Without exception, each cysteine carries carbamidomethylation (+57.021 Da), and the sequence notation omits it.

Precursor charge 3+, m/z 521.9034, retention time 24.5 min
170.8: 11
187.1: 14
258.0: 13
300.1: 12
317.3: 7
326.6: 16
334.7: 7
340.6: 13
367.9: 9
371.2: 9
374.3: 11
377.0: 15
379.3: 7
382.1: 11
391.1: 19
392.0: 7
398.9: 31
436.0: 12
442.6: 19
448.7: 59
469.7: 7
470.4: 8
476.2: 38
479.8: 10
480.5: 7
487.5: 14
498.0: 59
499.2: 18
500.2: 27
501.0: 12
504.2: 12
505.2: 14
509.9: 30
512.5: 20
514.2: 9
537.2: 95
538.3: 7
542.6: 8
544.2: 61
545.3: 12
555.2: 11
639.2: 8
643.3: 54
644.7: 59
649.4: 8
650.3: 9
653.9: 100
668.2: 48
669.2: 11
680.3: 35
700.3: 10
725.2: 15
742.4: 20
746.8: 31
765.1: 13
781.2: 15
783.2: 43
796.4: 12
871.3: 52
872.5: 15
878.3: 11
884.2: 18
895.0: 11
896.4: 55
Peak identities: y3+ at 379.3; y5+ at 537.2; y6+ at 668.2; y6++ at 334.7; y7+ at 783.2; y8+ at 884.2; y8++ at 442.6; y12++ at 653.9; y13++ at 746.8; b2+ at 258.0; b6+ at 680.3; b6++ at 340.6; b7+ at 781.2; b7++ at 391.1; b8+ at 896.4; b8++ at 448.7; b9++ at 514.2; b10++ at 542.6; b8-H2O+ at 878.3; b9-H2O++ at 505.2; b13-H2O++ at 700.3; y5+ isotope at 538.3; y6+ isotope at 669.2
Potential peptides:
  AWGHEVTDMGTMTK: 99%
Molecular formula: C66H102N18O22S2; Calculated mass: 1562.6857 Da; Protein: Serine hydroxymethyltransferase (glyA, B2UM06); Protein's organism: Akkermansia muciniphila; Order taken from the database: G3-V6, M12-K14

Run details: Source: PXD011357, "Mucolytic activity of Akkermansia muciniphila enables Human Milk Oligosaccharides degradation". The biological material was derived from Akkermansia muciniphila ATCC BAA-835. The study asks whether Akkermansia muciniphila can grow on human milk and degrade human milk oligosaccharides using its mucin-degrading enzymes. Label-free proteomics compared cells grown in basal medium with purified mucin (15 h) against cells grown with 10% human milk (48 h), with 4 biological replicates each and each gel lane cut into three slices. The protein sample was treated with trypsin for digestion. Peptides were fragmented with CID and the spectra were recorded on LTQ Orbitrap. The fragment scans are low resolution (about ±0.5 m/z).